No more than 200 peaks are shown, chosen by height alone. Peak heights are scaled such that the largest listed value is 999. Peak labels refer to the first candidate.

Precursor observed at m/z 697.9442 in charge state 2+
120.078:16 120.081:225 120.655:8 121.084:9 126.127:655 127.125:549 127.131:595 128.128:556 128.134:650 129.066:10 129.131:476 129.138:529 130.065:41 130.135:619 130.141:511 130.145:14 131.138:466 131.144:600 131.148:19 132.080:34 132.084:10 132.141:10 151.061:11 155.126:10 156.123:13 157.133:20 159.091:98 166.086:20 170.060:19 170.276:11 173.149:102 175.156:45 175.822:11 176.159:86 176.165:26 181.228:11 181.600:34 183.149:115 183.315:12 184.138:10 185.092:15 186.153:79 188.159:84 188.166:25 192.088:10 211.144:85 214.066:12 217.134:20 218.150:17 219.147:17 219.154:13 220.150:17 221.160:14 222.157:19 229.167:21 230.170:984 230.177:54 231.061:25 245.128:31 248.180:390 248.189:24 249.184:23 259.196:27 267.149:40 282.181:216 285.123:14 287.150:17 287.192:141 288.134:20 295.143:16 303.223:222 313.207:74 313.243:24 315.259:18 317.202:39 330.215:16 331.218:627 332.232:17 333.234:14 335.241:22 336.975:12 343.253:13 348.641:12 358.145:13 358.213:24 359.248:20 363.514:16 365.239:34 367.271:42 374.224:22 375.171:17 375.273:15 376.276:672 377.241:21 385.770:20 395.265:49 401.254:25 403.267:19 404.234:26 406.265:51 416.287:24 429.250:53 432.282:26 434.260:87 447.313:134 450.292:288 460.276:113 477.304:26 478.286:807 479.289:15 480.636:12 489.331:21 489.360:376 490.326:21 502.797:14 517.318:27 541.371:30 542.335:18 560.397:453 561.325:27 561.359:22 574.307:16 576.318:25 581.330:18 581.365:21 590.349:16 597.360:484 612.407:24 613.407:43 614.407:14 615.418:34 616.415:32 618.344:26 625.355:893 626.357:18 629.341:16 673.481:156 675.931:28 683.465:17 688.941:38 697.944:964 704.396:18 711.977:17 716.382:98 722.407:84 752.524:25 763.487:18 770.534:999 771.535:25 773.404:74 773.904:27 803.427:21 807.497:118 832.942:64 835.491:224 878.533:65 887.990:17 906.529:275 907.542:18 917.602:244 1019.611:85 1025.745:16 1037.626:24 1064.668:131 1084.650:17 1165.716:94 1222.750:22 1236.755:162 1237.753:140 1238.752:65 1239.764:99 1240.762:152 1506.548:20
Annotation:
120.081	immonium F
121.084	immonium F iso1
126.127	tag reporter
127.125	tag reporter
127.131	tag reporter
128.128	tag reporter
128.134	tag reporter
129.131	tag reporter
129.138	tag reporter
130.135	tag reporter
130.141	tag reporter
130.145	tag reporter
131.138	tag reporter
131.144	tag reporter
131.148	tag reporter
183.149	int(PL-CO)
211.144	int(PL)
217.134	int(FP-CO)
230.170	tag ion
245.128	int(FP)
267.149	int(FF-CO)
282.181	int(PLA)
295.143	int(FF)
303.223	a(1)
331.218	b(1)
358.213	int(FPL)
359.248	y(1)-NH3
376.276	y(1)
385.770	y(5)^2
395.265	int(PLAL)
429.250	int(FPLA)
450.292	a(2)
460.276	b(2)-H2O
478.286	b(2)
479.289	b(2) iso1
489.360	y(2)
560.397	y(3)
597.360	a(3)
625.355	b(3)
626.357	b(3) iso1
673.481	y(4)
688.941	precursor-H2O^2
697.944	precursor^2
704.396	b(4)-H2O
722.407	b(4)
770.534	y(5)
771.535	y(5) iso1
807.497	a(5)
835.491	b(5)
878.533	a(6)
906.529	b(6)
917.602	y(6)
1019.611	b(7)
1064.668	y(7)
Hits:
- (+229.16)-TFFPLALK(+229.16): 0.99
Monoisotopic mass: 1393.8739 Da
Error: -0.0 ppm
Intensity explained: 79%
Source protein: Zinc finger C2HC domain-containing protein 1A (Zc2hc1a, A0A8I6AU51)
Location: 87-94
Protein's organism: Rattus norvegicus
Order taken from the database: none

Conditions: The sample under study is from Rattus norvegicus. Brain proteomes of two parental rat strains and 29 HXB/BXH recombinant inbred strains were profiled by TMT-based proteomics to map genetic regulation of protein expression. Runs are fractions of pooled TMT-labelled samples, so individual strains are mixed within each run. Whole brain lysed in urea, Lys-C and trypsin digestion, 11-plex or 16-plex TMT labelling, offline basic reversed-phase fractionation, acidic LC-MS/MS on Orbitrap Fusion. Experimental condition: material: whole brain. Cleaved with trypsin. Acquired on Orbitrap Fusion with HCD.